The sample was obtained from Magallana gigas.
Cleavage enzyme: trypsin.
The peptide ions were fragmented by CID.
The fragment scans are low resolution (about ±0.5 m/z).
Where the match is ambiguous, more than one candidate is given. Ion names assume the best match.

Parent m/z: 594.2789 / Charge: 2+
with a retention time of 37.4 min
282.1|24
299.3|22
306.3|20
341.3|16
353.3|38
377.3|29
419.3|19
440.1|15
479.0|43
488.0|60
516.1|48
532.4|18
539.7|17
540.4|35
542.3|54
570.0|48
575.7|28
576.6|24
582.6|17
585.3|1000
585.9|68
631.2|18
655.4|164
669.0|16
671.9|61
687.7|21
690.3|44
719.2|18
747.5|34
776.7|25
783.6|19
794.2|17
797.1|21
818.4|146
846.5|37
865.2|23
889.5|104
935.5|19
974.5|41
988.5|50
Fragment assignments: 306.3 -> y2 | 377.3 -> y3 | 540.4 -> y4 | 655.4 -> y5 | 818.4 -> y6 | 889.5 -> y7 | 988.5 -> y8 | 299.3 -> b3 | 282.1 -> b3-NH3 | 353.3 -> b4-NH3 | 585.3 -> p-H2O(2+)
Candidate sequences:
1. QAVAYDYAMR (firm, 99%)
Precursor mass error: -0.7 ppm | Intensity explained: 65% | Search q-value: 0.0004 | Precursor neutral mass: 1186.543 Da